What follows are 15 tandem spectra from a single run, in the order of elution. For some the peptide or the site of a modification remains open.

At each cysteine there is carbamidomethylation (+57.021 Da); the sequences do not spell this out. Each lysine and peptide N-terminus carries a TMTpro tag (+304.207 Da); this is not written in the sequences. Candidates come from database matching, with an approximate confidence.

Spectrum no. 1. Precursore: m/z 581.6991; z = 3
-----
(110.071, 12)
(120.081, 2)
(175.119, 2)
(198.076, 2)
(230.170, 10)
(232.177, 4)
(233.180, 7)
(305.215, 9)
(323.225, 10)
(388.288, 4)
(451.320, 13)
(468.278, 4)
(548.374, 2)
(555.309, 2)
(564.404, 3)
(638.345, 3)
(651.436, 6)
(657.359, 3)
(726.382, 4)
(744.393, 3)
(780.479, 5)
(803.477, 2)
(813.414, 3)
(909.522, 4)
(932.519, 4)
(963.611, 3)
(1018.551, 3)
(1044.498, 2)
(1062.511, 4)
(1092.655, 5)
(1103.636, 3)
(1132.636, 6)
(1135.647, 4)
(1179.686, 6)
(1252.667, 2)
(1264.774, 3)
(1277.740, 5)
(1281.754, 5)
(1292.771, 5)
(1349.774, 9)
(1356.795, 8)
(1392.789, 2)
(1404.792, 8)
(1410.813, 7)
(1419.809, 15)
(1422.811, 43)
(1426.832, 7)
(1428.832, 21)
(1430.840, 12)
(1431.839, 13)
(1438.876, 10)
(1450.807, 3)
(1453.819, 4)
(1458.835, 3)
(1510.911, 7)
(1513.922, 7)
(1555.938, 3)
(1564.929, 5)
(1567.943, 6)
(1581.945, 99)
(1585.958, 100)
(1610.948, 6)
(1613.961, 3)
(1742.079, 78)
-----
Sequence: PKEESLK
Match confidence: 85%
Explained peaks: 451.320 -> y1 +K; 564.404 -> y2 +L; 651.436 -> y3 +S; 780.479 -> y4 +E; 909.522 -> y5 +E; 963.611 -> b3 +PKE; 1092.655 -> b4 +E; 1179.686 -> b5 +S; 1292.771 -> b6 +L; 1264.774 -> a6; 305.215 -> cleaved tag

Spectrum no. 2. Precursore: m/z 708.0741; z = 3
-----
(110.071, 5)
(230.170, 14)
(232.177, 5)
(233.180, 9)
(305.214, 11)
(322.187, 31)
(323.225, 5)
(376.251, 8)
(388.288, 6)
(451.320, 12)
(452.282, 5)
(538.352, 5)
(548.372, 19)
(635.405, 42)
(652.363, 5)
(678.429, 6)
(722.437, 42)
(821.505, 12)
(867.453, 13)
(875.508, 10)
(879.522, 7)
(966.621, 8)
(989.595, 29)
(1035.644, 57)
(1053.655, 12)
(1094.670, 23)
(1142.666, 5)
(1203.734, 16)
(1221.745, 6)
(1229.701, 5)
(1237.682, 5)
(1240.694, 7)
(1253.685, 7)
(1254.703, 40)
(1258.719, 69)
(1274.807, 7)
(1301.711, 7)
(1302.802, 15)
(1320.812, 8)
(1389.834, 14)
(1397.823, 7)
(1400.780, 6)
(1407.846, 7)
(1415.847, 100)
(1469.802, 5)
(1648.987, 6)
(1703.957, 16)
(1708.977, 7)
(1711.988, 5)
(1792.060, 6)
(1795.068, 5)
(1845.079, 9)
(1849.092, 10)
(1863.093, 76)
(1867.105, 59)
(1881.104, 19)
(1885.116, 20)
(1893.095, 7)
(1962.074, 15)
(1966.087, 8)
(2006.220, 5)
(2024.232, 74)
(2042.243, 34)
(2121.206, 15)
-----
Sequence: AGTKS[Phospho]PAVSPSK
Match confidence: 98%
Explained peaks: 451.320 -> y1 +K; 538.352 -> y2 +S; 635.405 -> y3 +P; 722.437 -> y4 +S; 821.505 -> y5 +V; 989.595 -> y7 +PA; 376.251 -> b1 +A; 966.621 -> b4 +GTK; 1301.711 -> b7 +S[Phospho]PA; 1400.780 -> b8 +V; 875.508 -> y6-NH3; 1648.987 -> y11-H3PO4; 1035.644 -> b5-H3PO4; 1203.734 -> b7-H3PO4; 1302.802 -> b8-H3PO4; 1389.834 -> b9-H3PO4; 1469.802 -> b9-H2O; 305.214 -> cleaved tag

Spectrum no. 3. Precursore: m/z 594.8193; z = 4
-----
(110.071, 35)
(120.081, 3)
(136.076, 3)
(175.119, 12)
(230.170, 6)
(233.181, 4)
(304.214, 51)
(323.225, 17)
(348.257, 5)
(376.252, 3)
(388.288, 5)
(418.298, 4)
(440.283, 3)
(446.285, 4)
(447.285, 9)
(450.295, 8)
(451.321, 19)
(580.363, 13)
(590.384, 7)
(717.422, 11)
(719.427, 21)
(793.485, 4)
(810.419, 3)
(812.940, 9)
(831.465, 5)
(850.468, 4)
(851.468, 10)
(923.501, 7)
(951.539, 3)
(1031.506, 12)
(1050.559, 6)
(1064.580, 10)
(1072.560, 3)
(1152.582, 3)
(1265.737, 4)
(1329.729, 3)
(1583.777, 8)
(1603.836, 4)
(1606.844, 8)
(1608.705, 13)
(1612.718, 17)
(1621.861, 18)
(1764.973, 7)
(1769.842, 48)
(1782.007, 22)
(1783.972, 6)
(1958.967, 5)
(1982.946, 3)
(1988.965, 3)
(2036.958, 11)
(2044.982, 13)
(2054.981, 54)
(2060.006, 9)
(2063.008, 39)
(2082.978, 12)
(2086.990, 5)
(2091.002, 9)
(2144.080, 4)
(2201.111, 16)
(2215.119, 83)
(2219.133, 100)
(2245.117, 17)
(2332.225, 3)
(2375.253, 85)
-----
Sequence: LTACLQGQQGAEADKR with a sodium ion in place of a proton (+21.982 Da); the site is not settled
Match confidence: 30%
Explained peaks: 175.119 -> y1 +R; 304.214 -> y2++ +K; 793.485 -> y4 +AD; 1072.560 -> y7 +GAE[Cation:Na]; 1958.967 -> y15; 418.298 -> b1 +L; 590.384 -> b3 +TA; 1583.777 -> b12; 1769.842 -> b14 +AD

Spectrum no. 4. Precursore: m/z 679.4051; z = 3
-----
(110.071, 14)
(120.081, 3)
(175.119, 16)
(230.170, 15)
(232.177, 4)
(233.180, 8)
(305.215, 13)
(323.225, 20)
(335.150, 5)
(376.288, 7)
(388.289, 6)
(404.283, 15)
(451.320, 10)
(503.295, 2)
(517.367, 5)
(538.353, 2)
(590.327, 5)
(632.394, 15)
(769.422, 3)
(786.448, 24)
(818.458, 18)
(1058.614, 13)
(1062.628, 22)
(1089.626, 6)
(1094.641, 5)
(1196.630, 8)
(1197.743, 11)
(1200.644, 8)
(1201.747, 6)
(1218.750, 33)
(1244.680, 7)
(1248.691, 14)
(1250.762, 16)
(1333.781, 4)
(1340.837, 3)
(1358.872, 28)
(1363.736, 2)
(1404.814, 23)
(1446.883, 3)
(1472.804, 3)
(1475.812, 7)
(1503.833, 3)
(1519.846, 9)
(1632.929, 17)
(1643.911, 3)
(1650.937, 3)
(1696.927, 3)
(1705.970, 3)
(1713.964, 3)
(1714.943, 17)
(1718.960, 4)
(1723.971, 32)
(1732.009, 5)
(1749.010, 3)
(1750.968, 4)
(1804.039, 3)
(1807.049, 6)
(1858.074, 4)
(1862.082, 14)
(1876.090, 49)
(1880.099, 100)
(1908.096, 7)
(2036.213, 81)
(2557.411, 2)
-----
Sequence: VIDADKPVSSQLR
Match confidence: 99%
Explained peaks: 175.119 -> y1 +R; 503.295 -> y4 +SQL; 590.327 -> y5 +S; 786.448 -> y7 +PV; 1218.750 -> y8 +K; 1333.781 -> y9 +D; 1404.814 -> y10 +A; 1519.846 -> y11 +D; 1632.929 -> y12 +I; 404.283 -> b1 +V; 517.367 -> b2 +I; 632.394 -> b3 +D; 818.458 -> b5 +AD; 1250.762 -> b6 +K; 1446.883 -> b8 +PV; 1749.010 -> b11 +SSQ; 1862.082 -> b12 +L; 769.422 -> y7-NH3; 376.288 -> a1; 2036.213 -> prec; 305.215 -> cleaved tag

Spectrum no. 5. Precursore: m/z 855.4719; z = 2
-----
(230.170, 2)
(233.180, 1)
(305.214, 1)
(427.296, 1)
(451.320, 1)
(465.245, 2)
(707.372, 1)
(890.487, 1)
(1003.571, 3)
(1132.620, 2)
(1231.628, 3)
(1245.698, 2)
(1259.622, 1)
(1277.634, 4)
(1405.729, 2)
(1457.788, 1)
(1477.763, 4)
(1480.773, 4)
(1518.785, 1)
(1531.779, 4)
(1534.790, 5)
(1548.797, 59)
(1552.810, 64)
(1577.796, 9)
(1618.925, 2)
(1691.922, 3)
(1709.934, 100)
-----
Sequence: not identified

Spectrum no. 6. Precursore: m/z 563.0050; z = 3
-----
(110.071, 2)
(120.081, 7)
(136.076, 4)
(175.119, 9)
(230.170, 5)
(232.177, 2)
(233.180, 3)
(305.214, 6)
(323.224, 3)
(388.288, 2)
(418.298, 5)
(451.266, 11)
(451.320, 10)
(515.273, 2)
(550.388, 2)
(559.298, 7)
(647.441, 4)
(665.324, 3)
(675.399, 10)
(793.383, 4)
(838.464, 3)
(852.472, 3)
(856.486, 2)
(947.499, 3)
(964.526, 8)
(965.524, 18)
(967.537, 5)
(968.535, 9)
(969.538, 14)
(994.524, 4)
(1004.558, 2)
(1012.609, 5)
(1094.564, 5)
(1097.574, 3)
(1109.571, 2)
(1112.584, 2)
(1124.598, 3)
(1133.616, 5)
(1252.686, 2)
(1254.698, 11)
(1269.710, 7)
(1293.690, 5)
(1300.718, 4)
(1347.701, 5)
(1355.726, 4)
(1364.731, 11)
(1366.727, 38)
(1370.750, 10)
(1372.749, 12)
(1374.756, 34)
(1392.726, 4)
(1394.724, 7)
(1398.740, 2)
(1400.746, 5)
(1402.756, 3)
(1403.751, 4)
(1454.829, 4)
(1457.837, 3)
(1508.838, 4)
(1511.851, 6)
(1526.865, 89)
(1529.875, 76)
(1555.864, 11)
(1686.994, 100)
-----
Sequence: unassigned

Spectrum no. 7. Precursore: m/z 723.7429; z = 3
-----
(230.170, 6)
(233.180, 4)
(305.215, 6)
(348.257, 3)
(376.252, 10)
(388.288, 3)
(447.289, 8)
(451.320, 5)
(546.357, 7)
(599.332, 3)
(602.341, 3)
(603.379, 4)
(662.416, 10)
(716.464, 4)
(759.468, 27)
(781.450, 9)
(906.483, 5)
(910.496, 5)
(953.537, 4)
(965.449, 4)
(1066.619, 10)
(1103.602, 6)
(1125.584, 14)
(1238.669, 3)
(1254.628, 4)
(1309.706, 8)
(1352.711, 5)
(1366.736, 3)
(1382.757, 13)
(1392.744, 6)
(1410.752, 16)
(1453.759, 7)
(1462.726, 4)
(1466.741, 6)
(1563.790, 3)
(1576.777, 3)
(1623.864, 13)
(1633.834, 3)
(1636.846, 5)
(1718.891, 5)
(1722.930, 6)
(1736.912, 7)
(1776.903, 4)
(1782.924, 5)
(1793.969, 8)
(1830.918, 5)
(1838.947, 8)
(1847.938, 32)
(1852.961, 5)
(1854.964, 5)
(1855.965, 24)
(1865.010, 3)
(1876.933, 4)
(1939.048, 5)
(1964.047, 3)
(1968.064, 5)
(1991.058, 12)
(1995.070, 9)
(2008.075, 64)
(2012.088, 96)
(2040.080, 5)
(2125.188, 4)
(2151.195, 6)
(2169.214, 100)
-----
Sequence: AAVGLTGNDIATPPNK with a sodium ion in place of a proton (+21.982 Da); the site is not settled
Match confidence: 90%
Explained peaks: 451.320 -> y1 +K; 662.416 -> y3 +PN; 759.468 -> y4 +P; 1352.711 -> y10; 1453.759 -> y11 +T; 1623.864 -> y13 +GL; 1722.930 -> y14 +V; 1793.969 -> y15 +A; 376.252 -> b1 +A; 447.289 -> b2 +A; 546.357 -> b3 +V; 603.379 -> b4 +G; 716.464 -> b5 +L; 1125.584 -> b9; 1238.669 -> b10 +I; 1309.706 -> b11 +A; 1410.752 -> b12 +T; 1718.891 -> b15 +PPN; 1392.744 -> b12-H2O; 348.257 -> a1; 1382.757 -> a12; 2169.214 -> prec; 305.215 -> cleaved tag

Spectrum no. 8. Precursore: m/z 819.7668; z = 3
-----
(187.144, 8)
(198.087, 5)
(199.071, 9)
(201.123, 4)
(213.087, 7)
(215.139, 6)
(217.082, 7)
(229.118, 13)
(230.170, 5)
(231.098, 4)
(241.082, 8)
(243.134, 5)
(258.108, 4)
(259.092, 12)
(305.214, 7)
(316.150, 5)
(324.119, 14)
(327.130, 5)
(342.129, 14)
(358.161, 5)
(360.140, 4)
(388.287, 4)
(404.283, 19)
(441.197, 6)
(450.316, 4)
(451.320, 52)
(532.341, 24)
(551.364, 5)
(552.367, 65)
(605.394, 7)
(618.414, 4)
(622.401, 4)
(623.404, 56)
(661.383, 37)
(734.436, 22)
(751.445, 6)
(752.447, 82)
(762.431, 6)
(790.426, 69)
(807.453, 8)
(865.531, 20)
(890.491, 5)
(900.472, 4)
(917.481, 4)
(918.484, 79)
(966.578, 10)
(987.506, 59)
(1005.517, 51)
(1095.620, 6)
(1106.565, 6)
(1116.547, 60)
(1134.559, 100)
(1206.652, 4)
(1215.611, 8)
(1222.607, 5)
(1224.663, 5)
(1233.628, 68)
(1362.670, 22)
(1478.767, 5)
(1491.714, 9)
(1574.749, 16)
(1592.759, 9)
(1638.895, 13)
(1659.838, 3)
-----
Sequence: VQEEQSEVEETIEATK
Match confidence: 99%
Explained peaks: 451.320 -> y1 +K; 552.367 -> y2 +T; 623.404 -> y3 +A; 752.447 -> y4 +E; 865.531 -> y5 +I; 966.578 -> y6 +T; 1095.620 -> y7 +E; 1224.663 -> y8 +E; 404.283 -> b1 +V; 532.341 -> b2 +Q; 661.383 -> b3 +E; 790.426 -> b4 +E; 918.484 -> b5 +Q; 1005.517 -> b6 +S; 1134.559 -> b7 +E; 1233.628 -> b8 +V; 1362.670 -> b9 +E; 1491.714 -> b10 +E; 1592.759 -> b11 +T; 605.394 -> y3-H2O; 734.436 -> y4-H2O; 1206.652 -> y8-H2O; 900.472 -> b5-H2O; 987.506 -> b6-H2O; 1116.547 -> b7-H2O; 1215.611 -> b8-H2O; 1574.749 -> b11-H2O; 762.431 -> a4; 890.491 -> a5; 1106.565 -> a7; 187.144 -> TI-CO internal; 199.071 -> SE-H2O internal; 201.123 -> EV-CO internal; 213.087 -> ET-H2O internal; 215.139 -> TI internal; 217.082 -> SE internal; 229.118 -> EV internal; 231.098 -> ET internal; 241.082 -> EE-H2O internal; 243.134 -> IE internal; 258.108 -> QE internal; 259.092 -> EE internal; 316.150 -> SEV internal; 342.129 -> EET-H2O internal; 358.161 -> EVE internal; 360.140 -> EET internal; 305.214 -> cleaved tag

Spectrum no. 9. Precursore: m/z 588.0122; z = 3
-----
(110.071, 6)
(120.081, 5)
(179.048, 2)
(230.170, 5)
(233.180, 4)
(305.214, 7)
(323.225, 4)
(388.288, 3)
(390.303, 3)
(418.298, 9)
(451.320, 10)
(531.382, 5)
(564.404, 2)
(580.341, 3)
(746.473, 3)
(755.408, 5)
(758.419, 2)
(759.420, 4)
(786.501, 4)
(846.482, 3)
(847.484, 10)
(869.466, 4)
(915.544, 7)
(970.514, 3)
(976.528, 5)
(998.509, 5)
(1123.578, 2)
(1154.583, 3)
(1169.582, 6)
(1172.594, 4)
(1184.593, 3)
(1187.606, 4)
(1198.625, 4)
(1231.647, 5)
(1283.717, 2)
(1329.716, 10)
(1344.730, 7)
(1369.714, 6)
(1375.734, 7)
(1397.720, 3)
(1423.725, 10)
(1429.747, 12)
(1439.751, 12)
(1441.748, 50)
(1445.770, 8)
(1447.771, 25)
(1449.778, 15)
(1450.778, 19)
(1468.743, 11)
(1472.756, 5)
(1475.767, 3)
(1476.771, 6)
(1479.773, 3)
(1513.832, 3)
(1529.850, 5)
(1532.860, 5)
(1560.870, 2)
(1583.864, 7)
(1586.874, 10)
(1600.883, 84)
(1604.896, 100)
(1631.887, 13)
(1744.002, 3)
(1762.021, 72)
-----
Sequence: LLSNDEVTIK with a sodium ion in place of a proton (+21.982 Da) (unlocalised)
Match confidence: 40%
Explained peaks: 451.320 -> y1 +K; 564.404 -> y2 +I; 915.544 -> y5 +E[Cation:Na]VT; 1231.647 -> y8 +SND; 1344.730 -> y9 +L; 418.298 -> b1 +L; 531.382 -> b2 +L; 847.484 -> b5 +SND; 998.509 -> b6 +E[Cation:Na]; 1198.625 -> b8 +VT; 390.303 -> a1; 970.514 -> a6; 1762.021 -> prec; 305.214 -> cleaved tag

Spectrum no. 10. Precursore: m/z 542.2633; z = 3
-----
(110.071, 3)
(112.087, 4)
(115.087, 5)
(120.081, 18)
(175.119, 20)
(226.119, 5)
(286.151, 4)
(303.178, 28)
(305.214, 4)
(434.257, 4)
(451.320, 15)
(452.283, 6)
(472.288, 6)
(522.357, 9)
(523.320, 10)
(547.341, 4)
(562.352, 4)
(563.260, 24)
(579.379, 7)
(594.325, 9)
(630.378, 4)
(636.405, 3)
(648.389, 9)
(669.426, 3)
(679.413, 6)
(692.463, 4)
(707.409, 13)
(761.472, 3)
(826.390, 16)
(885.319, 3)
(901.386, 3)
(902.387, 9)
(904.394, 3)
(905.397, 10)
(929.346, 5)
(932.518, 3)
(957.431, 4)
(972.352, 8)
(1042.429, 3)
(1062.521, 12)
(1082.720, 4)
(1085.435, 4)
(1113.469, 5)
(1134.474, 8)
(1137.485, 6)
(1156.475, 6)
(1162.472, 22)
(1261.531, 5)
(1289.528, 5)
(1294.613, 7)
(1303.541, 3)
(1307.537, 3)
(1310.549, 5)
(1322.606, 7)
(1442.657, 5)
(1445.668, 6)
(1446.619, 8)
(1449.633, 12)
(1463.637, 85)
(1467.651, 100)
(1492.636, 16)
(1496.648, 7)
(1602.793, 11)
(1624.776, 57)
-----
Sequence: FALSAMDMEQR + a sodium ion in place of a proton (+21.982 Da) (site open)
Match confidence: 90%
Explained peaks: 175.119 -> y1 +R; 303.178 -> y2 +Q; 563.260 -> y4 +ME; 452.283 -> b1 +F; 523.320 -> b2 +A; 636.405 -> b3 +L; 1062.521 -> b7; 1322.606 -> b9 +ME; 286.151 -> y2-NH3; 885.319 -> y7-NH3; 972.352 -> y8-NH3; 1085.435 -> y9-NH3; 1156.475 -> y10-NH3; 1294.613 -> a9; 1624.776 -> prec; 112.087 -> imm. R-NH3; 120.081 -> imm. F; 305.214 -> cleaved tag

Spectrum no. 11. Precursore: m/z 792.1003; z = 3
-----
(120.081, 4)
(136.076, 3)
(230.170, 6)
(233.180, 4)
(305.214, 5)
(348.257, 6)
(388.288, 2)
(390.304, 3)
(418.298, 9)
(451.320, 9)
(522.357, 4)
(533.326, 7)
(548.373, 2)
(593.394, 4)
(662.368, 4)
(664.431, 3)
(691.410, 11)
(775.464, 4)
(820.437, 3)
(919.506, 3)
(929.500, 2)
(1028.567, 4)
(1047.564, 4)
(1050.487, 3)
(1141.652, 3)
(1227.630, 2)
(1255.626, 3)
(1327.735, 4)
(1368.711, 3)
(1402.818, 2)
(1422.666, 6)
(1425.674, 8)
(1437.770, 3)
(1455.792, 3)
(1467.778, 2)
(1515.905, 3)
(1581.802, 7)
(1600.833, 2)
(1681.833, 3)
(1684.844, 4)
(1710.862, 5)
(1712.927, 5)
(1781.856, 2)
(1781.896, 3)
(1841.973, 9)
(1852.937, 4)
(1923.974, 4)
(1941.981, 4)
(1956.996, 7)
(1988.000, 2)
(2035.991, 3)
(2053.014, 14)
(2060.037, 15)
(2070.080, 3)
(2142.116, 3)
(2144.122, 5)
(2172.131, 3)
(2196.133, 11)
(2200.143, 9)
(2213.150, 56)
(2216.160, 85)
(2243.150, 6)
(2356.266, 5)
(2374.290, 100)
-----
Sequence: LDEGTVQWIVDQAAAK + a sodium ion in place of a proton (+21.982 Da) (site open)
Match confidence: 90%
Explained peaks: 451.320 -> y1 +K; 522.357 -> y2 +A; 593.394 -> y3 +A; 664.431 -> y4 +A; 929.500 -> y6 +D[Cation:Na]Q; 1028.567 -> y7 +V; 1141.652 -> y8 +I; 1327.735 -> y9 +W; 1455.792 -> y10 +Q; 1712.927 -> y13 +GTV; 1841.973 -> y14 +E; 1956.996 -> y15 +D; 418.298 -> b1 +L; 533.326 -> b2 +D; 662.368 -> b3 +E; 820.437 -> b5 +GT; 919.506 -> b6 +V; 1047.564 -> b7 +Q; 1710.862 -> b12; 1781.896 -> b13 +A; 1852.937 -> b14 +A; 1923.974 -> b15 +A; 775.464 -> y5-NH3; 1437.770 -> y10-H2O; 390.304 -> a1; 2374.290 -> prec; 305.214 -> cleaved tag

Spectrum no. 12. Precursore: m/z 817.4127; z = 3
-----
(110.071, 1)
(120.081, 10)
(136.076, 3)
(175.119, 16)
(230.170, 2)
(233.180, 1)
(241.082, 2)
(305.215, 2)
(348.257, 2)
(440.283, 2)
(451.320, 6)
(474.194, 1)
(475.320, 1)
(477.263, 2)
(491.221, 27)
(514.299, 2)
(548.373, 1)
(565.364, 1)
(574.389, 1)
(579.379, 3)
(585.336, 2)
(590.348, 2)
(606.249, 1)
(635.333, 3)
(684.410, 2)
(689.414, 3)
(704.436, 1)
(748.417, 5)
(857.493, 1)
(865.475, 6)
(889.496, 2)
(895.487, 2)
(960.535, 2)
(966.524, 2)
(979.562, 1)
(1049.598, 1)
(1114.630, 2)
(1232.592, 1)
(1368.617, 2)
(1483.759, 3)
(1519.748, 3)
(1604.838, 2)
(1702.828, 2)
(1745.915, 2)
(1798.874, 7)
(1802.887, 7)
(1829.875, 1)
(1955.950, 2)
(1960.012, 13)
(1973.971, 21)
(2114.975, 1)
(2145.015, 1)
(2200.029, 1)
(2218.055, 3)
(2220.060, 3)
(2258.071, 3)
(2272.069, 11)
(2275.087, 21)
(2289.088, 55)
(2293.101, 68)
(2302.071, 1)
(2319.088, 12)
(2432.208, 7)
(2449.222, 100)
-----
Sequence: no reliable match

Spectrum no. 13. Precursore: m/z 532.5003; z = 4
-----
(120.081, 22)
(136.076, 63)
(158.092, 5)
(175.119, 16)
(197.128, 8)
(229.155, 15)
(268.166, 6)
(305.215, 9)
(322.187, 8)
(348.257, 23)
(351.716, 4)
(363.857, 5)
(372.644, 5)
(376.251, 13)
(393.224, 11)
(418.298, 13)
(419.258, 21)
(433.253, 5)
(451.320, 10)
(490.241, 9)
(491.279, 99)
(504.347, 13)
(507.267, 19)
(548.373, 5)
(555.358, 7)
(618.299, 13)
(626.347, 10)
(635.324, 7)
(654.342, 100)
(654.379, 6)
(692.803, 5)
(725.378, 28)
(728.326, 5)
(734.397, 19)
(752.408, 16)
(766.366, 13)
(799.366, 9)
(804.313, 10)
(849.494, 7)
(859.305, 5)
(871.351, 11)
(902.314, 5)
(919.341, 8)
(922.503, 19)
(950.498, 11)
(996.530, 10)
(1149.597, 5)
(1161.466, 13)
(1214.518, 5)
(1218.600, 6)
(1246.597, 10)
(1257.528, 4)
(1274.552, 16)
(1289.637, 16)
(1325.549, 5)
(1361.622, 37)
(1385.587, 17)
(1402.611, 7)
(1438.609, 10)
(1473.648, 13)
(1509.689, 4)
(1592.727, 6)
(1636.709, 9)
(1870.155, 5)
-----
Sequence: ADYAQLLEDMQNAFR with a calcium ion in place of two protons (+37.947 Da) (unlocalised)
Match confidence: 90%
Explained peaks: 175.119 -> y1 +R; 322.187 -> y2 +F; 393.224 -> y3 +A; 507.267 -> y4 +N; 635.324 -> y5 +Q; 766.366 -> y6 +M; 1161.466 -> y9 +LE[Cation:Ca]D; 1274.552 -> y10 +L; 1402.611 -> y11 +Q; 1473.648 -> y12 +A; 1636.709 -> y13 +Y; 376.251 -> b1 +A; 491.279 -> b2 +D; 654.342 -> b3 +Y; 725.378 -> b4 +A; 1246.597 -> b8; 1361.622 -> b9 +D; 158.092 -> y1-NH3; 490.241 -> y4-NH3; 618.299 -> y5-NH3; 1257.528 -> y10-NH3; 1385.587 -> y11-NH3; 692.803 -> y11-H2O++; 728.326 -> y12-H2O++; 348.257 -> a1; 626.347 -> a3; 1218.600 -> a8; 120.081 -> imm. F; 136.076 -> imm. Y; 305.215 -> cleaved tag

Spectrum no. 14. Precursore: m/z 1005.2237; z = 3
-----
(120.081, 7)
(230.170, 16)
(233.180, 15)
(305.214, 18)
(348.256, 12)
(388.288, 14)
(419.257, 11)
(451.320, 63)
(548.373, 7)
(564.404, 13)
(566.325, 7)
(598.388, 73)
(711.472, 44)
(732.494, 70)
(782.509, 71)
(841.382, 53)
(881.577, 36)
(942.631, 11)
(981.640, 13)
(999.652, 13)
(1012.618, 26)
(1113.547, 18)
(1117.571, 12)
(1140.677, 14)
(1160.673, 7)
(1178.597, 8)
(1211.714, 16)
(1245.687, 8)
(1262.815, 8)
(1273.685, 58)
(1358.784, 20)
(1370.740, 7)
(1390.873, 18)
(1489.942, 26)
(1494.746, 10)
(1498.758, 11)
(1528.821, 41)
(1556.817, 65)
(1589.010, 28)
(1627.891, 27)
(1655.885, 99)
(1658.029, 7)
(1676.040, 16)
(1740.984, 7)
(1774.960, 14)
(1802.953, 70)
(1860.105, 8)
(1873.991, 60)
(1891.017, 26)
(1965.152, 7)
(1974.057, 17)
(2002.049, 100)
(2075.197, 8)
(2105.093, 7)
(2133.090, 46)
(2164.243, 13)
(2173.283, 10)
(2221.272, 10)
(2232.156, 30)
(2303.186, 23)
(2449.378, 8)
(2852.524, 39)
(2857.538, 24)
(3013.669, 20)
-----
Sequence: NFCDKPWVFAQMVAIFK
Match confidence: 99%
Explained peaks: 451.320 -> y1 +K; 598.388 -> y2 +F; 711.472 -> y3 +I; 782.509 -> y4 +A; 881.577 -> y5 +V; 1012.618 -> y6 +M; 1140.677 -> y7 +Q; 1211.714 -> y8 +A; 1358.784 -> y9 +F; 1740.984 -> y12 +PWV; 2173.283 -> y13 +K; 419.257 -> b1 +N; 566.325 -> b2 +F; 841.382 -> b4 +CD; 1273.685 -> b5 +K; 1370.740 -> b6 +P; 1556.817 -> b7 +W; 1655.885 -> b8 +V; 1802.953 -> b9 +F; 1873.991 -> b10 +A; 2002.049 -> b11 +Q; 2133.090 -> b12 +M; 2232.156 -> b13 +V; 2303.186 -> b14 +A; 1245.687 -> a5; 1528.821 -> a7; 1627.891 -> a8; 1774.960 -> a9; 1974.057 -> a11; 2105.093 -> a12; 3013.669 -> prec; 120.081 -> imm. F; 305.214 -> cleaved tag

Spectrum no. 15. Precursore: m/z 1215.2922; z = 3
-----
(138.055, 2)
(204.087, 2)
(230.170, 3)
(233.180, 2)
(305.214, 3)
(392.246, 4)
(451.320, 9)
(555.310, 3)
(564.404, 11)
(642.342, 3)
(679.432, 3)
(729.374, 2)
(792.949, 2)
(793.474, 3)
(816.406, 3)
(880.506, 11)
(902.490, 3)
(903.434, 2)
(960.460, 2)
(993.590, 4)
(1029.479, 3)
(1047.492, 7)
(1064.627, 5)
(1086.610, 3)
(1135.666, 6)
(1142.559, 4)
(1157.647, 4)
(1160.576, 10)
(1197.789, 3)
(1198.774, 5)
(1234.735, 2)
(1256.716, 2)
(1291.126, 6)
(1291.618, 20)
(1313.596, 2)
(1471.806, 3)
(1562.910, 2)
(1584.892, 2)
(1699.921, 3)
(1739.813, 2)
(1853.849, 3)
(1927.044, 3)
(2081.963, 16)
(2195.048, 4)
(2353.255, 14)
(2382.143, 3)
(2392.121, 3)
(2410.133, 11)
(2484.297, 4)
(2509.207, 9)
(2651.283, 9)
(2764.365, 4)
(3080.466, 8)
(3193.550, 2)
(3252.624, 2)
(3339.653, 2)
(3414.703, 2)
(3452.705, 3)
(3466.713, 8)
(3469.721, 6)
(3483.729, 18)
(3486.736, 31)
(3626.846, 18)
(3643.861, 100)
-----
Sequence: SYSSSSGSLMPSLENLDLSQVAAISNDLK, carrying a sodium ion in place of a proton (+21.982 Da) at an undetermined site
Match confidence: 90%
Explained peaks: 451.320 -> y1 +K; 564.404 -> y2 +L; 679.432 -> y3 +D; 793.474 -> y4 +N; 880.506 -> y5 +S; 993.590 -> y6 +I; 1064.627 -> y7 +A; 1135.666 -> y8 +A; 1234.735 -> y9 +V; 1562.910 -> y12 +LSQ; 1699.921 -> y13 +D[Cation:Na]; 1927.044 -> y15 +NL; 2353.255 -> y19; 2484.297 -> y20 +M; 3252.624 -> y28; 392.246 -> b1 +S; 555.310 -> b2 +Y; 642.342 -> b3 +S; 729.374 -> b4 +S; 816.406 -> b5 +S; 903.434 -> b6 +S; 960.460 -> b7 +G; 1047.492 -> b8 +S; 1160.576 -> b9 +L; 1291.618 -> b10 +M; 2081.963 -> b17; 2195.048 -> b18 +L; 2410.133 -> b20 +SQ; 2509.207 -> b21 +V; 2651.283 -> b23 +AA; 2764.365 -> b24 +I; 3080.466 -> b27 +SND; 3193.550 -> b28 +L; 1029.479 -> b8-H2O; 1142.559 -> b9-H2O; 2392.121 -> b20-H2O; 2382.143 -> a20; 3643.861 -> prec; 305.214 -> cleaved tag

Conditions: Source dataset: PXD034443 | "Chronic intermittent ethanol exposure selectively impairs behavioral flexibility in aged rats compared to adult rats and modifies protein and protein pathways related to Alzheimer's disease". Species sampled: Rattus norvegicus. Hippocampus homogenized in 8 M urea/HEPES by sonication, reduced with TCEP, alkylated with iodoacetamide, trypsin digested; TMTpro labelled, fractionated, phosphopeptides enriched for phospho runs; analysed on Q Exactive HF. Sample details: material: hippocampus; time: aged (70 weeks old at start); tmt mix: ethanol gavage and water gavage rats; fraction: 6. Protease: trypsin. The instrument was Q Exactive HF.